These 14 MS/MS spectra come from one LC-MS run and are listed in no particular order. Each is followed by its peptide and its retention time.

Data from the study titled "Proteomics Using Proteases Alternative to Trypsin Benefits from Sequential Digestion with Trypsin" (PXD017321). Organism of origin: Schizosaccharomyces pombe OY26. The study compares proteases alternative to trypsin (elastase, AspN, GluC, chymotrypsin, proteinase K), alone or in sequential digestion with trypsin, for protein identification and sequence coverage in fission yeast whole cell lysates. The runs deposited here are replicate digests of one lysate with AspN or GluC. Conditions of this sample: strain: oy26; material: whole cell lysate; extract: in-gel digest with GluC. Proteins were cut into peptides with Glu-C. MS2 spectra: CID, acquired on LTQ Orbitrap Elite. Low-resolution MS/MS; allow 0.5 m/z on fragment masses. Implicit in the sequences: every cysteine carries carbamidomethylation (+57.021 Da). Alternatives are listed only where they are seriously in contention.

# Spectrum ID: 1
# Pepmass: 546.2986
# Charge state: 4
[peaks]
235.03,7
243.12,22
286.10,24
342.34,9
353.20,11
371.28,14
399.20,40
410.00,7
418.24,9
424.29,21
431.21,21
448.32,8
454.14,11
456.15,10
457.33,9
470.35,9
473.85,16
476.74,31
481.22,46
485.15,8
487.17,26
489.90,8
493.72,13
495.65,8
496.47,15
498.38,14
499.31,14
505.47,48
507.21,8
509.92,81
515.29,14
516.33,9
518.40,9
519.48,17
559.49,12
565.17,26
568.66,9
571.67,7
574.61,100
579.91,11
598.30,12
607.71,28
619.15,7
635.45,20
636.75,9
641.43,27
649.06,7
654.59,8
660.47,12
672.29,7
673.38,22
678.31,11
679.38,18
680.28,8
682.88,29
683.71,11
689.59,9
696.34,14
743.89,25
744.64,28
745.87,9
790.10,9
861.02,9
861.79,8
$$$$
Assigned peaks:
b4++	243.12
b3-NH3	353.20
b7++	410.00
b8++	473.85
b4	485.15
y9-H2O++	509.92
y11++	619.15
y6-H2O	678.31
y6-NH3 or b18+++	679.38
y12++	682.88
y6	696.34
b13++	743.89
b15++	861.02
Peptide call: RRGDYLGKTVQIVPHVTNE (almost certain)
Recorded at 63.4 min

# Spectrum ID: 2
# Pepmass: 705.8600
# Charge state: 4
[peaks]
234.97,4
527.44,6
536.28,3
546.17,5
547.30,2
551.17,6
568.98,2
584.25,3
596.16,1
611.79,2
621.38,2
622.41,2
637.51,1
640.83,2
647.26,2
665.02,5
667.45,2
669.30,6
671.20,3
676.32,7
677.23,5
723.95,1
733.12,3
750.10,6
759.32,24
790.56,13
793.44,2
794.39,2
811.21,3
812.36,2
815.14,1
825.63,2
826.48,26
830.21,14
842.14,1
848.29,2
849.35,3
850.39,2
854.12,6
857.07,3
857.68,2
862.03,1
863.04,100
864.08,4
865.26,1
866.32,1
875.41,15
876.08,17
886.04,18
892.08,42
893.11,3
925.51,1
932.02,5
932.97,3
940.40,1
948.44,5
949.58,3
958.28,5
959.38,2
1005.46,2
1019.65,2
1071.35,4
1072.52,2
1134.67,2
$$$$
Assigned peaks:
y2	234.97
y9++	536.28
y5	546.17
y5 M+1	547.30
b12++	611.79
b13++	676.32
b21+++	759.32
b15++	790.56
y7	811.21
b24+++	863.04
b17++	875.41
b25-H2O+++ or b25-NH3+++	886.04
b25+++	892.08
b18++	932.02
y8	958.28
y8 M+1	959.38
y9	1071.35
y9 M+1	1072.52
Peptide call: LVNRGGEKISPAEIDAVLM(ox)QHPDVSE (almost certain)
Recorded at 85.9 min

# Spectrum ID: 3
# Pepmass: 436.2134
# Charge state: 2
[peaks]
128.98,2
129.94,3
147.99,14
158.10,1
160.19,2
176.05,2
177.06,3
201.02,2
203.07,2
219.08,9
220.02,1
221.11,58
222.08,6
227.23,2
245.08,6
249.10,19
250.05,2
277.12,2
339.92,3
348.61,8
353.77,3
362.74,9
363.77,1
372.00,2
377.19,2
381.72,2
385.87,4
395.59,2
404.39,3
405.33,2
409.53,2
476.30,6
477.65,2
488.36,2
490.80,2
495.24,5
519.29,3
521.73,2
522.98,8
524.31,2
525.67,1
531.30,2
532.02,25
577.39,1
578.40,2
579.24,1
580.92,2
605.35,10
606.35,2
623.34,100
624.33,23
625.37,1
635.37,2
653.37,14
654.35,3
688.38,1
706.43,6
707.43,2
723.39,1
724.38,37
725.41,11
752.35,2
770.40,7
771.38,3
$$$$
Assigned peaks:
y1	147.99
y2	219.08
a2	221.11
b2	249.10
b6++	362.74
b3	377.19
y6++	385.87
y4	495.24
b4	524.31
y5-H2O	605.35
y5	623.34
y5 M+1	624.33
b5-H2O	635.37
b5	653.37
b5 M+1	654.35
b6-H2O	706.43
b6	724.38
b6 M+1	725.41
y6	770.40
y6 M+1	771.38
Peptide call: TFKFEAE (almost certain)
Recorded at 62.7 min

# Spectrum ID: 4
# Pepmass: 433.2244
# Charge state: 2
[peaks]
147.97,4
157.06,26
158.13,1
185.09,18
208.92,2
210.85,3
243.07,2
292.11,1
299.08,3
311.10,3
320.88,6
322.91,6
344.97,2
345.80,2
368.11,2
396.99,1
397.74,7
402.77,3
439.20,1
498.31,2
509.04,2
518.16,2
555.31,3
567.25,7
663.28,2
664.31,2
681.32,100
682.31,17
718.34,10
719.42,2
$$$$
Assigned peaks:
y1	147.97
a2	157.06
b2	185.09
b3	299.08
y2	311.10
y3	368.11
y7++	397.74
b5	498.31
b6	555.31
y5	567.25
y6-H2O	663.28
y6	681.32
y6 M+1	682.31
b7	718.34
b7 M+1	719.42
Peptide call: AINKAGYE (almost certain)
Recorded at 37.3 min

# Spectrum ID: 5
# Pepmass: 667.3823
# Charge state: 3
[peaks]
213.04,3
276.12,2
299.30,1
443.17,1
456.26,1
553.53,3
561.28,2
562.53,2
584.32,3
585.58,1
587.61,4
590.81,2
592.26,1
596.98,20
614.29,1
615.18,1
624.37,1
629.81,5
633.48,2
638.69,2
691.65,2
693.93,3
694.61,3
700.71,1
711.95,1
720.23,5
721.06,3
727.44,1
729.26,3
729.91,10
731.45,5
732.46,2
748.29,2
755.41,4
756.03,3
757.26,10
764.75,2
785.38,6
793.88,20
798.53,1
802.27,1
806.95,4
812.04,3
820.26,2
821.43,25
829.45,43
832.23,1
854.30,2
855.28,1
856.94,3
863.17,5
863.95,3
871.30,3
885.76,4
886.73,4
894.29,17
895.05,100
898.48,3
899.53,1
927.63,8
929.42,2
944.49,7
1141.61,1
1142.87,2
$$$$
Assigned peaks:
b2	213.04
y2	276.12
y5	561.28
y11++	587.61
y17+++	596.98
y13++	693.93
y14++	729.91
y7	731.45
y7 M+1	732.46
y15++	793.88
y16++	829.45
b17++	863.17
y17++	894.29
Peptide call: LVMAQANVSRAKAVTALKE (almost certain)
Recorded at 62.1 min

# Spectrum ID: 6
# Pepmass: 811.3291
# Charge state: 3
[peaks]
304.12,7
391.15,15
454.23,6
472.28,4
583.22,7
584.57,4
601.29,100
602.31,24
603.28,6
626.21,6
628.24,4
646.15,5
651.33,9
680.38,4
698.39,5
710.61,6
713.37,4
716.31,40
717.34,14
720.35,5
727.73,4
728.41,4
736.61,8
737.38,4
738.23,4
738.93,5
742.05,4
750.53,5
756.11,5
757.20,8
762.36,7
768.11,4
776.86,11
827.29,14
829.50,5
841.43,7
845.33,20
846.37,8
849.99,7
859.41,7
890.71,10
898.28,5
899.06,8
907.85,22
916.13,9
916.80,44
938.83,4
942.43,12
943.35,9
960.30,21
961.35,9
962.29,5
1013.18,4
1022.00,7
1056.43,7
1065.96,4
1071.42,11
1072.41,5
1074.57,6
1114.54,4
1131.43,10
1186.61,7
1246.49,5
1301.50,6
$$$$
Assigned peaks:
y2	304.12
y3	391.15
y5	601.29
y5 M+1	602.31
b6	626.21
b12++	651.33
y6-H2O	698.39
b7	713.37
y6	716.31
y6 M+1	717.34
b14++ or y13-H2O++	736.61
b8	827.29
y7	845.33
y7 M+1	846.37
b17++	916.80
b9	942.43
y8	960.30
y8 M+1	961.35
b10	1071.42
b10 M+1	1072.41
y9	1074.57
y10	1131.43
y11	1246.49
b12	1301.50
Peptide call: LSHNSSSNDEDDGNDEDPLSRE (almost certain)
Recorded at 52.9 min

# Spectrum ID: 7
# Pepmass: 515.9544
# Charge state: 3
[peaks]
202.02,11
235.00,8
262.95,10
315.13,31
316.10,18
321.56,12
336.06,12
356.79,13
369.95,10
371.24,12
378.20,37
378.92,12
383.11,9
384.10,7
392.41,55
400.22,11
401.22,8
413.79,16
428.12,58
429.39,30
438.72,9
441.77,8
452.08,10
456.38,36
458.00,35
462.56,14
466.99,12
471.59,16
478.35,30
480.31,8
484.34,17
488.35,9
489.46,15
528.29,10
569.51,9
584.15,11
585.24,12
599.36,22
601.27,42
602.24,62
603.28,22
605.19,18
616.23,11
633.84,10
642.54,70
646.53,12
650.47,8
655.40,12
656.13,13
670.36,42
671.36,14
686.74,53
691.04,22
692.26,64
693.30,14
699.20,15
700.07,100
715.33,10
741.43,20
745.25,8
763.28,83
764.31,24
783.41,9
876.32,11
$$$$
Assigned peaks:
y2	262.95
b8++	392.41
b9++	428.12
y8++	438.72
b5	528.29
b6	599.36
y5	605.19
b13++	642.54
b7	670.36
b7 M+1	671.36
y6	692.26
y6 M+1	693.30
b14++	700.07
y7-H2O	745.25
y7	763.28
y7 M+1	764.31
b8	783.41
y8	876.32
Peptide call: KKTGLAAIASKDVDE (almost certain)
Recorded at 48.1 min

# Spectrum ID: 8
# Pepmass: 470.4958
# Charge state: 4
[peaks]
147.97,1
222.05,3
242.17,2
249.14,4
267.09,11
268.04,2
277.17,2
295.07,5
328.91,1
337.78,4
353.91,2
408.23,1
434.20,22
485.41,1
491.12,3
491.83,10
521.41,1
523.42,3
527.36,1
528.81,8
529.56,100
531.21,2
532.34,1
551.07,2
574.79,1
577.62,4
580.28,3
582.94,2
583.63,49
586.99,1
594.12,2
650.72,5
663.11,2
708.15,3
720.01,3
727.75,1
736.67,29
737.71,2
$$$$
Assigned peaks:
a2	267.09
b2	295.07
y5++	337.78
y11+++	434.20
b5	580.28
y15+++	583.63
y11++	650.72
y12++	708.15
y13++	736.67
Peptide call: MYIGDLKPGTEERLKE (almost certain)
Recorded at 65.8 min

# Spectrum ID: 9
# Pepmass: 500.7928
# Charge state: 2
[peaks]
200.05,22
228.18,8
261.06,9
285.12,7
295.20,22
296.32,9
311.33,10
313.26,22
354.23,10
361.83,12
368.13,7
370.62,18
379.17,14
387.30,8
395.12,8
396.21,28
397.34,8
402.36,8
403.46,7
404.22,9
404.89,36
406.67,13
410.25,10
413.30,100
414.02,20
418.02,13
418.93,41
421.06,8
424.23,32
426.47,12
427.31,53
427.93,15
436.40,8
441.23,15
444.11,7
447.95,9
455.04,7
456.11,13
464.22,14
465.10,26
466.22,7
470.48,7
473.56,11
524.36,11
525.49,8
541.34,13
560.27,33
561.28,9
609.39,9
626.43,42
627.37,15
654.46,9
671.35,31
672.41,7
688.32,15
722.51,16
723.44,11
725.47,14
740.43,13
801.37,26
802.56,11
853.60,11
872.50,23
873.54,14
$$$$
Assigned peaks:
b2	200.05
y2	261.06
a3	285.12
b3-H2O	295.20
b3	313.26
b4-NH3	424.23
b8++	427.31
b4	441.23
y5	560.27
y5 M+1	561.28
b6-NH3	609.39
b6	626.43
b6 M+1	627.37
y6-NH3	671.35
y6-NH3 M+1	672.41
y6	688.32
b7	740.43
y7	801.37
y7 M+1	802.56
b8	853.60
y8	872.50
y8 M+1	873.54
Peptide call: KAIQGKNIE (almost certain)
Recorded at 31.8 min

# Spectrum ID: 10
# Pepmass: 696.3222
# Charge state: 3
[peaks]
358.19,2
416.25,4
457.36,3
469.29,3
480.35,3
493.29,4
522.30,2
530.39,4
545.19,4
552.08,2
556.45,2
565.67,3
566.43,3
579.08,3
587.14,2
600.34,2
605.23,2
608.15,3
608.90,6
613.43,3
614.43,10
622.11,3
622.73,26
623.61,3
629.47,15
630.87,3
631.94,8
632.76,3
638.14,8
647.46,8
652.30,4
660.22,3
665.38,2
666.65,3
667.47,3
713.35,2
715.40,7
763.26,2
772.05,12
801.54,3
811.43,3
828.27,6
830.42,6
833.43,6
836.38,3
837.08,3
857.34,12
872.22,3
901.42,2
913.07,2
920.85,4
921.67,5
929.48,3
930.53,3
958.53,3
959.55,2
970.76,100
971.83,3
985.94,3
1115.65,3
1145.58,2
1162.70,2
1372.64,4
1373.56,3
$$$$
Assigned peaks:
b4	416.25
b10++	493.29
b5	545.19
y5-H2O	600.34
b18+++	614.43
b13++	629.47
b19+++ or y19-H2O+++	647.46
y6	715.40
y15++	772.05
y7	830.42
y16++	836.38
b8	857.34
y8	901.42
b19++	970.76
b14	1372.64
b14 M+1	1373.56
Peptide call: (ac)-SSQAEPSKGASNADPNEKVE (almost certain)
Recorded at 48.9 min

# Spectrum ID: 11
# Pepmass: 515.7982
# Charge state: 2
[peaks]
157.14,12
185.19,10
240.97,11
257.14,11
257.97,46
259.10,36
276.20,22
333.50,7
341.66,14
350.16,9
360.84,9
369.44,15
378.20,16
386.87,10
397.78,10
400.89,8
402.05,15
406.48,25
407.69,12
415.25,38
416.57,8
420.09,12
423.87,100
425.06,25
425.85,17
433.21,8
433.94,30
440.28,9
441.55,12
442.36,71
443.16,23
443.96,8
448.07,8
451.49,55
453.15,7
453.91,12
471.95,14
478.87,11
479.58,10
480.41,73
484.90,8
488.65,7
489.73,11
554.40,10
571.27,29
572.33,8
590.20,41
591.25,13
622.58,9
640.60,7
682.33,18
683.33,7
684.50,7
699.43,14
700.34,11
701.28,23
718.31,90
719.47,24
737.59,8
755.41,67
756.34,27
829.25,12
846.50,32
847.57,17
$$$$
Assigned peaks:
a2	157.14
b2	185.19
y7++	423.87
b8++	442.36
y8++	480.41
y5	590.20
y5 M+1	591.25
b6	640.60
y6-NH3	701.28
y6	718.31
y6 M+1	719.47
b7	755.41
b7 M+1	756.34
y7	846.50
y7 M+1	847.57
Peptide call: ALKKKADQE (almost certain)
Recorded at 23.4 min

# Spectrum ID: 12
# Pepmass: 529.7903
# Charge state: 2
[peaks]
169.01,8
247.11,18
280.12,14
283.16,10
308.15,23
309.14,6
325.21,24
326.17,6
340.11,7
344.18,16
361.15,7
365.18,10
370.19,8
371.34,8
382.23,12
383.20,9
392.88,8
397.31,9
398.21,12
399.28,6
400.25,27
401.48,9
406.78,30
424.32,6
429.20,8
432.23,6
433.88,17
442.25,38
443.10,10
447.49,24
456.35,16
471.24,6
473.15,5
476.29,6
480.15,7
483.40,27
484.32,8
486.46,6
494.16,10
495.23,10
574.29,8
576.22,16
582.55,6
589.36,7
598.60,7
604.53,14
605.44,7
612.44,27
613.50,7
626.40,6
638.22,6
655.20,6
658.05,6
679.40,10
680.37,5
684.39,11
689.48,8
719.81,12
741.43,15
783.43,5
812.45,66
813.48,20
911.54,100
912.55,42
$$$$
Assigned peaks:
y2	247.11
b3	370.19
b7++	406.78
y4-H2O	429.20
b4	483.40
b4 M+1	484.32
y5	576.22
b5	612.44
b5 M+1	613.50
y6	689.48
b6	741.43
b7	812.45
b7 M+1	813.48
b8	911.54
b8 M+1	912.55
Peptide call: KQLLEEAVE (almost certain)
Recorded at 64.6 min

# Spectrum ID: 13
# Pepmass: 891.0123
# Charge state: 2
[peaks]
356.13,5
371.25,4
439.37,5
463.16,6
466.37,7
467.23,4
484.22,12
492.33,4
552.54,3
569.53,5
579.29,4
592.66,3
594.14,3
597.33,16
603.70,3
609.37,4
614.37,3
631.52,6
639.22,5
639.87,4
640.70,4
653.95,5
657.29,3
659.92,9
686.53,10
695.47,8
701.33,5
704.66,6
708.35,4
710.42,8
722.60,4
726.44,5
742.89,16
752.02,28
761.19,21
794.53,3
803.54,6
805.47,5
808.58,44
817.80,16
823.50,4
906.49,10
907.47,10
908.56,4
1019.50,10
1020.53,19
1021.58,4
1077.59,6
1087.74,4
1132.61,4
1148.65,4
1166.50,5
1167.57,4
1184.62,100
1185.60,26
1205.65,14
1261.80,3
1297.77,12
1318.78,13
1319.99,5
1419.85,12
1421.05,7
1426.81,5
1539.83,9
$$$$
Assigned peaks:
y4	463.16
b4	484.22
b5-H2O	579.29
b5	597.33
b12++	659.92
b14-H2O++	752.02
b15-H2O++	808.58
b8	907.47
b8 M+1	908.56
b9	1020.53
b9 M+1	1021.58
b10	1077.59
y11	1184.62
y11 M+1	1185.60
b11	1205.65
y12	1297.77
b12	1318.78
b13	1419.85
b13 M+1	1421.05
y13	1426.81
y14	1539.83
Peptide call: IQLEIPGRLGQLTTIE (almost certain)
Recorded at 108.7 min

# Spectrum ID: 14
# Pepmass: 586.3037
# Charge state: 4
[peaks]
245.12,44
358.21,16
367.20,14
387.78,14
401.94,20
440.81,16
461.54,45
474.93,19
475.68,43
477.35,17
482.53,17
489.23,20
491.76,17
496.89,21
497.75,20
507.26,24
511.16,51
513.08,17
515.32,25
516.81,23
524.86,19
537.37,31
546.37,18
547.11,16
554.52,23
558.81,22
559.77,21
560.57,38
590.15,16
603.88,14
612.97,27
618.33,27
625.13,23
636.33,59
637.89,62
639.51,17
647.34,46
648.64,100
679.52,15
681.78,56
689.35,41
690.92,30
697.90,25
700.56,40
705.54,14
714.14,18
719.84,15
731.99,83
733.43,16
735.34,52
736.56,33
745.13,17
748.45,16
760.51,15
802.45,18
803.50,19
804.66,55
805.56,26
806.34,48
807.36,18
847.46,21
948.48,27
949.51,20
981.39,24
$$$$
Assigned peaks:
y2	245.12
b6++	367.20
b7++	440.81
y9++	474.93
y16+++	537.37
y5	590.15
b11++	612.97
b5	618.33
y13++	637.89
b12-H2O++	639.51
y6	647.34
b12++	648.64
y14++	681.78
b13++	697.90
y15++	731.99
b6	733.43
b14++	748.45
y7	760.51
y8	847.46
y9	948.48
y9 M+1	949.51
b8 or b19++	981.39
Peptide call: GRKYIDFTSGVAVTSLGHAHPE (almost certain)
Recorded at 71.9 min